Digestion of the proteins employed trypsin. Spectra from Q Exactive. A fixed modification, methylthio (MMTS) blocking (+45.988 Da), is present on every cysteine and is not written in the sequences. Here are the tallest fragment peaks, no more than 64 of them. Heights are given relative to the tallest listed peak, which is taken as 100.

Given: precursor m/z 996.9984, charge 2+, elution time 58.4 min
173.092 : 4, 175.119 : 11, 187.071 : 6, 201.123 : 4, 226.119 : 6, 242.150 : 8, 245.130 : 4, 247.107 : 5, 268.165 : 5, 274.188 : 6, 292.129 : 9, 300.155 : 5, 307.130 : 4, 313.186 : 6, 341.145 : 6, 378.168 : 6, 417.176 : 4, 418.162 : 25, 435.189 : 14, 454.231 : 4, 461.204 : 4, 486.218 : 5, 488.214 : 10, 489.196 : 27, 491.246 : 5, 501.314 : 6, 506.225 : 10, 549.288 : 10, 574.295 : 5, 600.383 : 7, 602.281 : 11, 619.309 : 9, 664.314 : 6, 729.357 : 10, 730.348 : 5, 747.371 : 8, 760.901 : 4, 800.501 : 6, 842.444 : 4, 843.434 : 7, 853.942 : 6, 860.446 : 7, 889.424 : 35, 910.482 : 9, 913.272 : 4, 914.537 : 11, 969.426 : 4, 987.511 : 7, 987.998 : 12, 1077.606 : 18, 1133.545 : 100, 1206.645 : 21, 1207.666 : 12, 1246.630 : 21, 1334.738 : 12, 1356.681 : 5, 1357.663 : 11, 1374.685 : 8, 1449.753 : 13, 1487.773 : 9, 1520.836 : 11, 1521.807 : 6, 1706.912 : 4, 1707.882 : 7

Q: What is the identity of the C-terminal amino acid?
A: Residue: lysine (K).

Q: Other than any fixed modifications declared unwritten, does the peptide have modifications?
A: Yes. Modification(s): methylation on E3.

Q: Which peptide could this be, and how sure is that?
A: QYE(+14.02)ALQIPFPQDTETAK, 90%

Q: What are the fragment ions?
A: 173.092 internal-TA | 201.123 y2-17 | 226.119 internal-PQ | 242.150 internal-LQ | 245.130 internal-PF | 292.129 b2 | 307.130 internal-YE(+14.02) | 313.186 internal-ALQ | 341.145 internal-PQD | 378.168 internal-YE(+14.02)A | 417.176 b3-18 | 418.162 b3-17 | 435.189 b3 | 488.214 b4-18 | 489.196 b4-17 | 506.225 b4 | 549.288 y5 | 602.281 b5-17 | 619.309 b5 | 664.314 y6 | 729.357 b6-18 | 747.371 b6 | 842.444 b7-18 | 860.446 b7 | 889.424 y8 | 987.998 precursor-18^2 | 1133.545 y10 | 1246.630 y11 | 1356.681 y12-18 | 1357.663 y12-17 | 1374.685 y12 | 1487.773 y13